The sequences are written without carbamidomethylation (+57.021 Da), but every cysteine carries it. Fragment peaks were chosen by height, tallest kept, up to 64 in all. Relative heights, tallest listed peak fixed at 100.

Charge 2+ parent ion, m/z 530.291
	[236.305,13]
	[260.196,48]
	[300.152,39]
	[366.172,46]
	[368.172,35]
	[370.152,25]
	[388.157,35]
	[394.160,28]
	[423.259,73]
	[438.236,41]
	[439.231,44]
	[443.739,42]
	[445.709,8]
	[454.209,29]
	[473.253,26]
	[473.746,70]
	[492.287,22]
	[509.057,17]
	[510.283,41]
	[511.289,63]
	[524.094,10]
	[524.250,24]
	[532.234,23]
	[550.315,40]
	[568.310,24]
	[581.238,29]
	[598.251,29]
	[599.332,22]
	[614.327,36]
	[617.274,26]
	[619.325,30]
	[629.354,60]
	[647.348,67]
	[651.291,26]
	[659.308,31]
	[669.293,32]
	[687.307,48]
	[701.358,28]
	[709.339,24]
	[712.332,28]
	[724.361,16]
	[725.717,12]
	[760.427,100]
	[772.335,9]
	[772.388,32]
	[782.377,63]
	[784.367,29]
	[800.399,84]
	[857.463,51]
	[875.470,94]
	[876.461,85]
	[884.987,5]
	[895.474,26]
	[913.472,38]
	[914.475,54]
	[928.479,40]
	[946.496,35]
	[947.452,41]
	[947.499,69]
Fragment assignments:
y2: 260.196
b3: 300.152
internal HSY-H2O: 370.152
internal HSY: 388.157
y3: 423.259
y7++: 438.236
y8++: 473.746
y4-H2O: 492.287
y4: 510.283
b6-H2O: 619.325
y5: 647.348
y6: 760.427
b7-H2O: 782.377
b7: 800.399
y7-H2O: 857.463
y7: 875.470
b8-H2O: 895.474
b8: 913.472
y8-H2O: 928.479
y8: 946.496
Suggested sequence: LADLHSYLK (confidence 0.99)
Modifications: none
Monoisotopic mass: 1058.5760 Da
Explained intensity: 45%
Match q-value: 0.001
Source protein: Dynein axonemal heavy chain 2 (Dnah2, P0C6F1)
Residues: 1082-1090
Order not shown by the fragments: none

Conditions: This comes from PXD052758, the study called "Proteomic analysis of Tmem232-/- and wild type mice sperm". In terms of species, the sample is from Mus musculus. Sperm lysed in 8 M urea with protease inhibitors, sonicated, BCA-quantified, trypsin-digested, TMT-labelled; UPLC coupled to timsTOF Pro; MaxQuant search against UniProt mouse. Sample details: material: sperm from caudal epididymis; time: 8 weeks old; multiplexed genotypes: Tmem232 knockout and wild type. Digestion enzyme: trypsin. Instrument for these spectra: timsTOF Pro. Fragments with a clear isotope pattern were recalculated as singly charged ions.